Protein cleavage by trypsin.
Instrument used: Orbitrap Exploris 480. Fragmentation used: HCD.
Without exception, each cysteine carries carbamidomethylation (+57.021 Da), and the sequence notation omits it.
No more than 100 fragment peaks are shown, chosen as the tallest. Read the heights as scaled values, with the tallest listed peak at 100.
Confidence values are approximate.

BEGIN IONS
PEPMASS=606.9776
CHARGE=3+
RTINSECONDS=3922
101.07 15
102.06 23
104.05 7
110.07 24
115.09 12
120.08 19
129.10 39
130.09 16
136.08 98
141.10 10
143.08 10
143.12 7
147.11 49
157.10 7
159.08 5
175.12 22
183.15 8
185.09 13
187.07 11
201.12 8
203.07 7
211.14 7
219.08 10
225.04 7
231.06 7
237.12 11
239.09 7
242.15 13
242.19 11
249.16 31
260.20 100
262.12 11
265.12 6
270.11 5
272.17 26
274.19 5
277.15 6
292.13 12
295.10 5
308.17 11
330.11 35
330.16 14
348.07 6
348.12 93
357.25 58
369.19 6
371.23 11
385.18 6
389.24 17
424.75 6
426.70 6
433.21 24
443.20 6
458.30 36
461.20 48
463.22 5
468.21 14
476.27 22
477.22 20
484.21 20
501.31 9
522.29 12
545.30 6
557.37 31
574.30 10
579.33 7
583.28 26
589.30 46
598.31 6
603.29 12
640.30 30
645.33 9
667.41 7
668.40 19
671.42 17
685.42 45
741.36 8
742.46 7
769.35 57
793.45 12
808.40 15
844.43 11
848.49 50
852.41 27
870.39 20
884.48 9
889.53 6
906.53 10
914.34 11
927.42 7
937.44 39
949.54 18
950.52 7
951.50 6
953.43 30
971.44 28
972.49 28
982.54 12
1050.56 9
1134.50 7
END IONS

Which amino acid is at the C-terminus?
It is lysine (K).

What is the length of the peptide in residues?
Residue count: 16.

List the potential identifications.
{"RPDDVGETTYQVTPLK": 0.99}

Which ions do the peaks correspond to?
| m/z | ion |
|---|---|
| 101.07 | immonium Q |
| 102.06 | immonium E |
| 129.10 | y1-H2O |
| 130.09 | y1-NH3 |
| 136.08 | immonium Y |
| 147.11 | y1 |
| 157.10 | internal VG |
| 159.08 | internal GE-CO |
| 183.15 | internal PL-CO |
| 187.07 | internal GE |
| 201.12 | internal VT |
| 203.07 | internal DD-CO |
| 211.14 | internal PL |
| 231.06 | internal DD |
| 237.12 | internal TY-CO |
| 242.19 | y2-H2O |
| 260.20 | y2 |
| 265.12 | internal TY |
| 292.13 | internal YQ |
| 357.25 | y3 |
| 369.19 | b3 |
| 385.18 | b7^2+ |
| 424.75 | y7^2+ |
| 426.70 | b8-H2O^2+ |
| 458.30 | y4 |
| 477.22 | b9-H2O^2+ |
| 484.21 | b4 |
| 557.37 | y5 |
| 583.28 | b5 |
| 640.30 | b6 |
| 667.41 | y6-H2O |
| 685.42 | y6 |
| 769.35 | b7 |
| 848.49 | y7 |
| 870.39 | b8 |
| 949.54 | y8 |
| 953.43 | b9-H2O |
| 971.44 | b9 |
| 1134.50 | b10 |

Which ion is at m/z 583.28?
The signal at m/z 583.28 is annotated b5: the first 5 residues (RPDDV), charge 1+.

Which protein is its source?
Quinoprotein glucose dehydrogenase (gcd, Q1MJK9, Rhizobium johnstonii), residues 205 to 220 (not unique: other genes encoding it, 12).

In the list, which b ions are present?
b3, b4, b5, b6, b7, b8, b9 and b10.